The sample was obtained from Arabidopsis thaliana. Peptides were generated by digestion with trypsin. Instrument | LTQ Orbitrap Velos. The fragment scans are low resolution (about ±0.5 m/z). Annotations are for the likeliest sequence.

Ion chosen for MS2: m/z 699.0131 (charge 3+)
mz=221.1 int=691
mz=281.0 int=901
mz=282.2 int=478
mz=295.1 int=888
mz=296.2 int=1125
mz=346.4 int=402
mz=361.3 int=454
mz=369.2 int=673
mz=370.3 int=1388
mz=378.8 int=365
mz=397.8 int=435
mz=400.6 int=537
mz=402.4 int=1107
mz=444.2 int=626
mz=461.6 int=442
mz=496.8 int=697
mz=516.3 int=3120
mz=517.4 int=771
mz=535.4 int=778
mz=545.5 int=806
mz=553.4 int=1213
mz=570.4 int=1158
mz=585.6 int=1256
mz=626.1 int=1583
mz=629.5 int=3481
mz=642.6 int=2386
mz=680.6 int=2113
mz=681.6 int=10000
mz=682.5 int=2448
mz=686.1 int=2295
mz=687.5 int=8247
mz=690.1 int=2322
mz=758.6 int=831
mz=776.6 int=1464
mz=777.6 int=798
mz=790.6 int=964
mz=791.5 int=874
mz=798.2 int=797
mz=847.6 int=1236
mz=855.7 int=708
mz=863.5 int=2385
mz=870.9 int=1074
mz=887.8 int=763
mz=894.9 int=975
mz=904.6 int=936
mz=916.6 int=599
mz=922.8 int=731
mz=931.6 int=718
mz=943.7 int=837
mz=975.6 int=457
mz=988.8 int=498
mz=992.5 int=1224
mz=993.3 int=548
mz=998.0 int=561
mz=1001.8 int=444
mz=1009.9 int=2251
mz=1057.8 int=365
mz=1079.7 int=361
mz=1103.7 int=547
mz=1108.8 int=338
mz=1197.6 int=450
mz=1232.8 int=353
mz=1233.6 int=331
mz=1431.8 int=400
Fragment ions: 776.6 = y7 | 863.5 = y8 | 370.3 = b4 | 629.5 = b7 | 402.4 = b9^2+ | 931.6 = b10 | 516.3 = b11^2+ | 1232.8 = b13 | 758.6 = y7-H2O | 681.6 = y13-H2O^2+ | 296.2 = b3-NH3 | 916.6 = b19-H2O^2+ | 1233.6 = b13 M+1
Candidate: KPSGDGSSSKTSLSTVDSQAR, probability 0.98
Molecular formula: C83H143N27O36
Calculated mass: 2094.0189 Da
Error: -0.7 ppm
Intensity explained: 33%
Bond coverage: 7 of 20
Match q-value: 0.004
Observed mass: 2094.017 Da
Order not shown by the fragments: K1-G4, D5-S7, S12-L13, T15-R21